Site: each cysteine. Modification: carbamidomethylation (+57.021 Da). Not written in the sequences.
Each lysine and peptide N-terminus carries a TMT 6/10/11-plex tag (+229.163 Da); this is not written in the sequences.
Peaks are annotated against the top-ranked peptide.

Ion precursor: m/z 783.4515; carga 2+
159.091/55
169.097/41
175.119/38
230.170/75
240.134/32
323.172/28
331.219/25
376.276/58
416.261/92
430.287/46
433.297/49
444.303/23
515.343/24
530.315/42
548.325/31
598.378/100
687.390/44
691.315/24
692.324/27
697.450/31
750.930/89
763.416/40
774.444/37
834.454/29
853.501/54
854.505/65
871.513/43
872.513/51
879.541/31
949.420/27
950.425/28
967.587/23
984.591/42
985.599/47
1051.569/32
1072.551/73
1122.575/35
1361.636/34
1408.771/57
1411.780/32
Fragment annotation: 230.17 cleaved tag; 331.22 b1; 376.28 y1; 444.30 b2; 515.34 b3; 687.39 b5; 774.44 precursor-H2O++; 1051.57 y7
Match: TLAGDNLFEK (0.70)

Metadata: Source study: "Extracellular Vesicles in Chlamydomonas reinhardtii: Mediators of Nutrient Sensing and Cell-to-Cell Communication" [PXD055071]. Material from Chlamydomonas reinhardtii was analysed. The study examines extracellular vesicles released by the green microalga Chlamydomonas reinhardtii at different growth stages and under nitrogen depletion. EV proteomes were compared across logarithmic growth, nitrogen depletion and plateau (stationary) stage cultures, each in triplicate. Sample details: material: extracellular vesicles from culture medium. Cleavage enzyme: trypsin. How were the spectra acquired? On Orbitrap Fusion, using HCD.